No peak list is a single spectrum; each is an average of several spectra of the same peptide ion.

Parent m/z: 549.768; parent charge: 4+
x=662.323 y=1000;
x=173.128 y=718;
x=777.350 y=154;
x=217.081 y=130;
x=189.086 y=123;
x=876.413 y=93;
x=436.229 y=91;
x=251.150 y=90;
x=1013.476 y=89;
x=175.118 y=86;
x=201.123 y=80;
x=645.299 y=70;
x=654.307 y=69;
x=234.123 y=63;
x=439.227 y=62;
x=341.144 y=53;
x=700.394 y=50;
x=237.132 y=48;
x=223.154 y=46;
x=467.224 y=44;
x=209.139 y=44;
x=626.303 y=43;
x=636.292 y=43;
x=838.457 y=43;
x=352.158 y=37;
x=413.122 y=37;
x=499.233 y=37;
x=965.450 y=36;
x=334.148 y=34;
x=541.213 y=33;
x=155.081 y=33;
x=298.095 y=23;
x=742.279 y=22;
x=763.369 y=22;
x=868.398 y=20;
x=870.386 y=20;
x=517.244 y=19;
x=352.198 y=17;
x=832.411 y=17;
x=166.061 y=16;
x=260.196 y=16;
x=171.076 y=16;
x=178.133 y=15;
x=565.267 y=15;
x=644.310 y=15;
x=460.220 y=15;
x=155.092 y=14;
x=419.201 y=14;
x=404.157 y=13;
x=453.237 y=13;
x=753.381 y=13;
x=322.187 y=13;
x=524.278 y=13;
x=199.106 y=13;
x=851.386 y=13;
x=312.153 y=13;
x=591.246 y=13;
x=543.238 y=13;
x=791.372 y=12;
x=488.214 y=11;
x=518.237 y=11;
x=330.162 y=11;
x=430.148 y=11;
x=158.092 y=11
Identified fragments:
y1 175.118
y2 322.187
y3 436.229
y4 565.267
y5 662.323
y6 777.350
y7 876.413
y8 1013.476
b2 201.123
y1-NH3 158.092
y3-NH3 419.201
y5-H2O 644.310
y5-NH3 645.299
a2 173.128
SE-CO internal 189.086
HV-CO internal 209.139
SE internal 217.081
LH-CO internal 223.154
HV internal 237.132
LH internal 251.150
HC[Carbamidomethyl] internal 298.095
VDP internal 312.153
LSE internal 330.162
PEN internal 341.144
HVD internal 352.158
C[Carbamidomethyl]DK internal 404.157
HC[Carbamidomethyl]D internal 413.122
SELH internal 467.224
PENF internal 488.214
C[Carbamidomethyl]DKL internal 517.244
HC[Carbamidomethyl]DK internal 541.213
Likeliest peptide: SLSELHC[Carbamidomethyl]DKLHVDPENFR, 0.99
Mods: carbamidomethylation on C7 | Formula: C94H146N28O31S | Explained intensity: 79% | Cleavages seen: 9 of 17 | Order not fixed by the main ion series: S1-L2, S3-L10

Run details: The sample originates from Mus musculus. Peptides were fragmented with HCD.